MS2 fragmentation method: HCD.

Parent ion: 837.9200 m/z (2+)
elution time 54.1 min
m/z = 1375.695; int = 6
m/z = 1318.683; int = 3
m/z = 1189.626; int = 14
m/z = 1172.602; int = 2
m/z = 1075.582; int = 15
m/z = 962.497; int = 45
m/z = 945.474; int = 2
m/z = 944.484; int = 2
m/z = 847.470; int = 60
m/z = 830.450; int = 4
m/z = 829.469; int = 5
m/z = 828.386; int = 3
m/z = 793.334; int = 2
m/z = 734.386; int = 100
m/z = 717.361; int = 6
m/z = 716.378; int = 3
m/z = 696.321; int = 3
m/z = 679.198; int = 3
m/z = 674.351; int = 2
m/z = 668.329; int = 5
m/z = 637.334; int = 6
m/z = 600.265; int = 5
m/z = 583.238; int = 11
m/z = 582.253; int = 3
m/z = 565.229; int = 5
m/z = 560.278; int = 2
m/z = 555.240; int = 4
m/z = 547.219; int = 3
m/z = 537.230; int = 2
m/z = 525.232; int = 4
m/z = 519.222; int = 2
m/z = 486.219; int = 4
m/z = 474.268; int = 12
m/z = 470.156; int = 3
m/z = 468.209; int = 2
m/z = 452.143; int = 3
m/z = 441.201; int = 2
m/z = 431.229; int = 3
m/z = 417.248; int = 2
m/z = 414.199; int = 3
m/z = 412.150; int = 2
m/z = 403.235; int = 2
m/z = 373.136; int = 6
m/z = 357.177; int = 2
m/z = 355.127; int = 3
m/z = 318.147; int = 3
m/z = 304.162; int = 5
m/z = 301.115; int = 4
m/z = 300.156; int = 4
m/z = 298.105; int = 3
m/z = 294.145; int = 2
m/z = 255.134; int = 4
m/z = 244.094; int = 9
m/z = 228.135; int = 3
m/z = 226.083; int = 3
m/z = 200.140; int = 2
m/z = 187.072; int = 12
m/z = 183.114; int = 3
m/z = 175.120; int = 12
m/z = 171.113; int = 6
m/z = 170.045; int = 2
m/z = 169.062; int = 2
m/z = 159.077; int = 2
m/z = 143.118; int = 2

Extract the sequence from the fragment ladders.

For precursor m/z 837.9200 and charge 2+: neutral mass 1673.825 Da.

y series (read from the C-terminus; start 19.018, water plus a proton):
y1 175.120: +156.102 = R
y2 304.162: +129.042 = E
y3 417.248: +113.086 = L/I
y4 474.268: +57.020 = G
y5 637.334: +163.066 = Y
y6 734.386: +97.052 = P
y7 847.470: +113.084 = L/I
y8 962.497: +115.027 = D
y9 1075.582: +113.085 = L/I
y10 1189.626: +114.044 = N
y ion 1375.695: +186.069 = a gap that fits W, or A + D, or E + G (order open)
Taking the last y ion from MH+ leaves 299.14 = a gap of unknown composition

b fragments, read from the N-terminus, starting with one proton (1.007):
b2 171.113: +170.106 = a gap that fits A + V, or G + L/I (order open)
b3 300.156: +129.043 = E
b4 357.177: +57.021 = G
b5 486.219: +129.042 = E
b6 600.265: +114.046 = N

These steps get as far as {170.106}EGENLDLPYGLER, leaving the gaps open. I and L are not distinguished.

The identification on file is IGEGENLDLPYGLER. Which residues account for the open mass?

170.106: IG, 170.106 by calculation
Calculated mass 1673.826 Da; observed 1673.825 Da.

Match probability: 0.99
Fragment assignments:
* 734.386 = y_6
* 847.470 = y_7
* 962.497 = y_8
* 1075.582 = y_9
* 1189.626 = y_10
* 187.072 = internal GE
* 474.268 = y_4
* 175.120 = y_1
* 583.238 = b_6-NH3
* 244.094 = internal EN
* 171.113 = b_2
* 637.334 = y_5
* 1375.695 = y_12
* 373.136 = internal GEGE
* 717.361 = y_6-NH3
* 304.162 = y_2
* 600.265 = b_6
* 301.115 = internal GEN
* 300.156 = b_3
* 830.450 = y_7-NH3
* 486.219 = b_5
* 318.147 = internal PYG
* 716.378 = y_6-H2O
* 226.083 = internal EN-H2O
* 414.199 = internal GENL
* 582.253 = b_6-H2O
* 696.321 = b_7-NH3
* 431.229 = internal LPYG
* 228.135 = internal NL
* 357.177 = b_4
* 159.077 = internal GE-CO
* 468.209 = b_5-H2O
* 200.140 = internal NL-CO
* 169.062 = internal GE-H2O
* 1172.602 = y_10-NH3
* 945.474 = y_8-NH3
* 143.118 = a_2
* 417.248 = y_3
* 944.484 = y_8-H2O